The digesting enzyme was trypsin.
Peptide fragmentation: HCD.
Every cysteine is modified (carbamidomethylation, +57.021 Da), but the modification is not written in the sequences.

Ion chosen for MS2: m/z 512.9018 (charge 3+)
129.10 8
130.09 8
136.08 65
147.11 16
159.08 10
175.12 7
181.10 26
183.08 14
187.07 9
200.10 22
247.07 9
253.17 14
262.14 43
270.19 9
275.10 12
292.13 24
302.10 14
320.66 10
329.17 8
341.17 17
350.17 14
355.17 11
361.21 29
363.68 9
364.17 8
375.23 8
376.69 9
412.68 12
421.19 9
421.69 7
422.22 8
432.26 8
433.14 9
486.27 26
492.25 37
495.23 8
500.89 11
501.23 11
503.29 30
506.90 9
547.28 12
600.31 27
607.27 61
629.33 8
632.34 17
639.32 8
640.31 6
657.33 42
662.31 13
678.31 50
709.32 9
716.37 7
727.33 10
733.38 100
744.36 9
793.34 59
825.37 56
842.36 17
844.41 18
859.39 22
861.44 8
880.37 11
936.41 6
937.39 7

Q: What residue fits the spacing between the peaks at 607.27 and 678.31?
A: Spacing 71.04 -> alanine (A), residue mass 71.04.

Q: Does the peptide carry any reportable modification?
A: None.

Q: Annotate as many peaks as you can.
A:
y1 147.11
y2 262.14
y3 361.21
y4 492.25
y5 607.27
y6 678.31
y7 793.34
y8 880.37
y9 937.39
b2 270.19
b4 486.27
b5 600.31
b6 657.33
b6++ 329.17
b7 744.36
b8 859.39
y1-H2O 129.10
y1-NH3 130.09
b2-NH3 253.17
b6-H2O 639.32
b6-NH3++ 320.66
b7-NH3 727.33
b7-H2O++ 363.68
b7-NH3++ 364.17
b8-NH3 842.36
b8-H2O++ 421.19
b8-NH3++ 421.69
a6 629.33
a7 716.37
p-H2O+++ 506.90
DA-CO internal 159.08
DA internal 187.07
DM internal 247.07
DAD internal 302.10
DADM internal 433.14

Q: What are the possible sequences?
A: LRSENGSDADMVDK
How sure: 99%

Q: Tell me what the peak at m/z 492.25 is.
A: It is y4 at m/z 492.25: the last 4 residues (MVDK), charge 1+.

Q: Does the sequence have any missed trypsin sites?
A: Yes: after R2 (1 in all).

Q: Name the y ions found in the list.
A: y1, y2, y3, y4, y5, y6, y7, y8 and y9.